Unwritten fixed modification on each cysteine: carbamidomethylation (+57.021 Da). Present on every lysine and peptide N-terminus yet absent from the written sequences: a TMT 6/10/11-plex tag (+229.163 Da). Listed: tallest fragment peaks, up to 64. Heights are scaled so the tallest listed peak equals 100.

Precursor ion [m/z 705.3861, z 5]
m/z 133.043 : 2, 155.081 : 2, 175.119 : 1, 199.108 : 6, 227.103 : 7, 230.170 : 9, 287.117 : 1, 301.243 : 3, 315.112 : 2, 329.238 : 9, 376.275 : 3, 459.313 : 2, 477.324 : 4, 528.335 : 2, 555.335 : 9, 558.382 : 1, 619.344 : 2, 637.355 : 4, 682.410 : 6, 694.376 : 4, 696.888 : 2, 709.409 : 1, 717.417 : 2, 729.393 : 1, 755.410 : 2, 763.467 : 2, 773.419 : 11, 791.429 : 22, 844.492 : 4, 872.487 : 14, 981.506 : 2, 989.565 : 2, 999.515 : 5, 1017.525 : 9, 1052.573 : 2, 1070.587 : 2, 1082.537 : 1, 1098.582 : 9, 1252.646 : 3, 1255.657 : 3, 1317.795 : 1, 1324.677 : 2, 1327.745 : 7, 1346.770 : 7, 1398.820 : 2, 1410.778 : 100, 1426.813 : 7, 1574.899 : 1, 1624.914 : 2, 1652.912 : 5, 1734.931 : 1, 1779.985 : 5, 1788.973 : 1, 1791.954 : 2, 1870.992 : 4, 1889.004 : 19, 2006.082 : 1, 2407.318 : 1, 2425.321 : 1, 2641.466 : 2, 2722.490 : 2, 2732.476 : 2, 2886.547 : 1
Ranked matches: {"VPEPGCTKVPE[Dehydrated]PGCTKVPEPGCTK": "70%"}
Precursor neutral mass: 3521.894 Da
Peak labels: 376.275 -> y1, 477.324 -> y2, 637.355 -> y3, 694.376 -> y4, 791.429 -> y5, 1017.525 -> y7, 1574.899 -> y10, 1734.931 -> y11, 1791.954 -> y12, 1889.004 -> y13, 1098.582 -> y16++, 329.238 -> b1, 555.335 -> b3, 709.409 -> b5, 1327.745 -> b8, 1426.813 -> b9, 1788.973 -> b13, 2407.318 -> b16, 2732.476 -> b19, 2886.547 -> b21, 459.313 -> y2-H2O, 619.344 -> y3-H2O, 773.419 -> y5-H2O, 999.515 -> y7-H2O, 1870.992 -> y13-H2O, 301.243 -> a1, 1398.820 -> a9, 155.081 -> internal-PG, 199.108 -> internal-PE-CO, 227.103 -> internal-PE, 315.112 -> internal-PGC, 558.382 -> internal-TKV, 872.487 -> internal-PGCTKV, 133.043 -> immonium C(cam), 230.170 -> whole tag

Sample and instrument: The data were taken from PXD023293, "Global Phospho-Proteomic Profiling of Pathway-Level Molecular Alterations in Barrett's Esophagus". Taxonomy: Homo sapiens. Sample conditions: material: esophageal biopsy; multiplexed: Barrett's esophagus, paired adjacent normal and non-Barrett's control biopsies. Cleaved with trypsin. Instrument = Q Exactive HF-X. Where isotope peaks gave a fragment's charge, it was converted to its singly charged m/z.